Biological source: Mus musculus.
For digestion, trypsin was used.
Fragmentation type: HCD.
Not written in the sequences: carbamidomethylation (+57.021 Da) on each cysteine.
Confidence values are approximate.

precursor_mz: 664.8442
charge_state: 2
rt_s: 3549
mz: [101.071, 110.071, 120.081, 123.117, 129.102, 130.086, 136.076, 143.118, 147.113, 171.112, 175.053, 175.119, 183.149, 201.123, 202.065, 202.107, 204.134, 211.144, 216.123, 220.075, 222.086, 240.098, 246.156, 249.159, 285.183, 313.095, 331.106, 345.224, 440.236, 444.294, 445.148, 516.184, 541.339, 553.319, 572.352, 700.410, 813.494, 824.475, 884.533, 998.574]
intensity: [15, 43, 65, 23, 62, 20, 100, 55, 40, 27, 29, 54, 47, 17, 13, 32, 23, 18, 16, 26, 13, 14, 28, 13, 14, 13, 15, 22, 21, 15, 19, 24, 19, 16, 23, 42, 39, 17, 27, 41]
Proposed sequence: (+42.01)-CQNALQQVVAR
Assignment confidence: strong
Mods: acetylation on the N-terminus
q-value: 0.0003
Organism: Mus musculus
Residues the ladder does not order: C1-Q2
Peak assignments:
y1 175.119
y6 700.410
y9 998.574
y7 813.494
a1 175.053
y2 246.156
y8 884.533
b4 516.184
y5 572.352
y3 345.224
b3 445.148
b2 331.106
imm(Q) 101.071
y4 444.294
b2-H2O 313.095